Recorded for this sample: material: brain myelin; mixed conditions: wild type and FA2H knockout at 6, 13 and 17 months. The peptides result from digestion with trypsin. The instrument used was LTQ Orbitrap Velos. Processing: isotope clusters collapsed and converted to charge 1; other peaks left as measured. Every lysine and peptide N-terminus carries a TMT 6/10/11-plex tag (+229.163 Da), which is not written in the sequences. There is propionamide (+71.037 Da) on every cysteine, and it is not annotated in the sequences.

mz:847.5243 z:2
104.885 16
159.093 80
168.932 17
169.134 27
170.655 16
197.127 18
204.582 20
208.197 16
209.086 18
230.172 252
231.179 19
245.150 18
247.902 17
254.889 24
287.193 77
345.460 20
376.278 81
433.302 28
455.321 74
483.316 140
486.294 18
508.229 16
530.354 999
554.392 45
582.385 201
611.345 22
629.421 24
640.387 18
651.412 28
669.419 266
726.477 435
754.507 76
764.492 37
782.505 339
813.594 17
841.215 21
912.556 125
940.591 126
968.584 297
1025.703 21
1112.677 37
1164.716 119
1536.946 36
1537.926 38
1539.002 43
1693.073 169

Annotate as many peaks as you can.
* 159.093 = immonium W
* 230.172 = intact tag
* 287.193 = b(1)
* 376.278 = y(1)
* 433.302 = y(2)
* 455.321 = a(3)
* 483.316 = b(3)
* 530.354 = y(3)
* 554.392 = a(4)
* 582.385 = b(4)
* 629.421 = y(4)
* 651.412 = b(5)-H2O
* 669.419 = b(5)
* 726.477 = y(5)
* 754.507 = a(6)
* 764.492 = b(6)-H2O
* 782.505 = b(6)
* 912.556 = y(6)
* 940.591 = a(7)
* 968.584 = b(7)
* 1112.677 = y(8)
* 1164.716 = b(9)

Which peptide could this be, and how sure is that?
GPVVSLWPVPGK (confident, 99%)